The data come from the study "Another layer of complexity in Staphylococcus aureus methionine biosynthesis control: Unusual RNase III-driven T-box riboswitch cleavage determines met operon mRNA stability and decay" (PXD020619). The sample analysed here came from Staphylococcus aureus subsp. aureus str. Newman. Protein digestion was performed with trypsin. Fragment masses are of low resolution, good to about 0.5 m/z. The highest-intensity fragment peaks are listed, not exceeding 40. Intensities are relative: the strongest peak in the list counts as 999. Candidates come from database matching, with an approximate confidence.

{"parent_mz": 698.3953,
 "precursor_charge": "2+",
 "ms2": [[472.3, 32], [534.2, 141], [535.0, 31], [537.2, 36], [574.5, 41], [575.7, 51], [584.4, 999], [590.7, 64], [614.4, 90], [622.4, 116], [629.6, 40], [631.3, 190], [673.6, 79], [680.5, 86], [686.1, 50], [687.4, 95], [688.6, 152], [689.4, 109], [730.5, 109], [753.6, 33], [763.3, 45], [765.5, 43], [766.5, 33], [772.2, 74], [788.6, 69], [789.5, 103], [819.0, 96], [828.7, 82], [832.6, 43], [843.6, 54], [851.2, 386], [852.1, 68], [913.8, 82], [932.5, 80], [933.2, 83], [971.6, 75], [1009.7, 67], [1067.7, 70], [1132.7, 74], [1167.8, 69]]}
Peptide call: EVPVQLVGEAVGAK [90%]
Modifications: none
Monoisotopic mass: 1394.7769 Da
Bond coverage: 6 of 13
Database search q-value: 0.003
Protein: Large ribosomal subunit protein bL25 (rplY, Q99WA2)
Species: Staphylococcus aureus
Precursor neutral mass: 1394.776 Da
Peptide ends: one end was not made by the enzyme
Residues the ladder does not order: E1-V2, P3-V4, E9-K14
Ion assignments: y(6) (574.5) | y(7) (631.3) | y(8) (730.5) | y(9) (843.6) | y(10) (971.6) | y(12) (1167.8) | y(12)^2+ (584.4) | b(7) (765.5) | y(7)-NH3 (614.4)